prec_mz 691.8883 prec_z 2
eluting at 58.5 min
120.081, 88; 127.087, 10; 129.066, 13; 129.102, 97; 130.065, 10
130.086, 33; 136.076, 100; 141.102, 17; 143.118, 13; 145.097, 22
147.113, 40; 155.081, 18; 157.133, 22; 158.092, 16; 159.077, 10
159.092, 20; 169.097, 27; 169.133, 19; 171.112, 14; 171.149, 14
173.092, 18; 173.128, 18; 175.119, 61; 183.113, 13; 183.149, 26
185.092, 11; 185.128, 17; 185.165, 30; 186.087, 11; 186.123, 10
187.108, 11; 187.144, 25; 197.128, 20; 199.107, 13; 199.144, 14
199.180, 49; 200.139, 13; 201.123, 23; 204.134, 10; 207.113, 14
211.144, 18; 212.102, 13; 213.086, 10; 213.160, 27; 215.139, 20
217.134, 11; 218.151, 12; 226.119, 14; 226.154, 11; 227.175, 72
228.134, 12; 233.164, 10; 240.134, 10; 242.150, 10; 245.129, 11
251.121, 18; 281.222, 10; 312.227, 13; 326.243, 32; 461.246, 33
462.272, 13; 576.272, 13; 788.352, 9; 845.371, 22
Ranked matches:
* ILVVLGPDDGTAGR (99%)
Formula: C60H103N17O20 | Calculated mass: 1381.7565 Da | Bond coverage: 7 of 13 | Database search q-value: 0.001 | Protein match: Large ribosomal subunit protein uL4 (rplD, R4Z2C8) | Neutral mass: 1381.762 Da | Stretches of unproven order: V4-L5, P7-D8, G10-G13
Annotated peaks:
158.092,y1-NH3
175.119,y1
199.180,a2
227.175,b2
312.227,internal LVV
326.243,b3
461.246,y5
576.272,y6
788.352,y8
845.371,y9

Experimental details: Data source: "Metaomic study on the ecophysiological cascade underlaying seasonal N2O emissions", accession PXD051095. Sample details: organism: wastewater treatment plant microbial community; extract: total protein, tryptic peptides. Digestion: trypsin. Acquired on Q Exactive Plus with HCD.